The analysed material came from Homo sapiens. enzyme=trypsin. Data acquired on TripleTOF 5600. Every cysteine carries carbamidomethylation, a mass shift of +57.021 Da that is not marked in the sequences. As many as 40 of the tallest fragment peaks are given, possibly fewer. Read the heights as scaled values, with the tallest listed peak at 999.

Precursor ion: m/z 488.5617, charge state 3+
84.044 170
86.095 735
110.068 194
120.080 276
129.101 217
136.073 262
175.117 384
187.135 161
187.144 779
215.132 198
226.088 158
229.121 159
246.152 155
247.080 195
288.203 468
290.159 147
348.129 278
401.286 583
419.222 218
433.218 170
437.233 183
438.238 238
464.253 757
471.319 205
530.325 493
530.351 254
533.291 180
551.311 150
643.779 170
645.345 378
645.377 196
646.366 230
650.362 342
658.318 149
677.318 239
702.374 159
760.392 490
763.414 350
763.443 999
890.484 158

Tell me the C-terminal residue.
The residue is arginine (R).

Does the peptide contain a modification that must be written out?
No, there is none to report.

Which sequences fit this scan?
MDTIDQDDELIR
Est. probability: 99%

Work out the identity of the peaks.
imm E-H2O: 84.044
imm L/I: 86.095
y1: 175.117
y2: 288.203
b3: 348.129
y3: 401.286
y4: 530.325
y5: 645.345
y6: 760.392

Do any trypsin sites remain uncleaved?
No site was missed.